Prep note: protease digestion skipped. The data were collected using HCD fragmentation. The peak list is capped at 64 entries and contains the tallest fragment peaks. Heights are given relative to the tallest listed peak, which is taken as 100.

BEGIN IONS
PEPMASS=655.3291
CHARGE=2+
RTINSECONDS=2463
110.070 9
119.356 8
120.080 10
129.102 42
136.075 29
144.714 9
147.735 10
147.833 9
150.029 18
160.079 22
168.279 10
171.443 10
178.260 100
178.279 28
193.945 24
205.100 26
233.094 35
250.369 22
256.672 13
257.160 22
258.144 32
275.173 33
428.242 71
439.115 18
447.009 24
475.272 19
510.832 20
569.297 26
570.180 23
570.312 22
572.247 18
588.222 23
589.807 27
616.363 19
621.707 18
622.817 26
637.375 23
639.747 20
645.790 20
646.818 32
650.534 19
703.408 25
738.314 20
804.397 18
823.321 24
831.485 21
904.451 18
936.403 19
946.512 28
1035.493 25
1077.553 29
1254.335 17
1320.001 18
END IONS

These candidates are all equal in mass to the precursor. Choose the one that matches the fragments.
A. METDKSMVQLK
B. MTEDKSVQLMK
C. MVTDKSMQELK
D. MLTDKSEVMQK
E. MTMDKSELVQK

The peptide is MTMDKSELVQK (E).

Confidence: near certain
Peak assignments: y_1-H2O (129.10), a_2 (205.10), b_2 (233.09), y_2-H2O (257.16), y_2-NH3 (258.14), y_2 (275.17), y_10++ (589.81), y_5 (616.36), precursor-NH3++ (646.82), y_6 (703.41), b_7 (823.32), y_7 (831.49), b_8 (936.40), y_8 (946.51), b_9 (1035.49), y_9 (1077.55)